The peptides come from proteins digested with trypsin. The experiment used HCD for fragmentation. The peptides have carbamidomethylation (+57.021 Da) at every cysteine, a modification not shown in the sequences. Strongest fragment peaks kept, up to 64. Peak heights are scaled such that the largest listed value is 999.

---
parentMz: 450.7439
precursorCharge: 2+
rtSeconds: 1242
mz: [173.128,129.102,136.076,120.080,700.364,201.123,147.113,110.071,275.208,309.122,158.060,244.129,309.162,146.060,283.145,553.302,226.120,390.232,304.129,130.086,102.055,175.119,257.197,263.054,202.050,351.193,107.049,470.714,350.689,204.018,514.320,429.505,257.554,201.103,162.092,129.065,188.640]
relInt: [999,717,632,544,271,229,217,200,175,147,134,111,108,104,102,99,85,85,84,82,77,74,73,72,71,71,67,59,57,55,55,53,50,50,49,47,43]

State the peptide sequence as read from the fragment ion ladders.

Charge 2+ and m/z 450.7439 put the neutral mass of the precursor at 899.473 Da.

Reading from the C-terminal end, the y series starts at water plus a proton (19.018):
y1 147.113: +128.095 = K
y2 275.208: +128.095 = K
y3 390.232: +115.024 = D
y4 553.302: +163.070 = Y
y5 700.364: +147.062 = F
Delta (MH+ - last y): 200.12 = a gap consistent with L/I + S, or T + V

Partial sequence: <200.12>FYDKK.

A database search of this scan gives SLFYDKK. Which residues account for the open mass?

200.12: SL, 200.116 by calculation
The peptide's calculated mass is 899.475 Da.

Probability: 99%
Peak identities: {"173.128": "a_2", "129.102": "y_1-H2O", "136.076": "imm(Y)", "120.080": "imm(F)", "700.364": "y_5", "201.123": "b_2", "147.113": "y_1", "275.208": "y_2", "244.129": "internal DK", "553.302": "y_4", "390.232": "y_3", "130.086": "y_1-NH3", "257.197": "y_2-H2O", "350.689": "y_5(2+)"}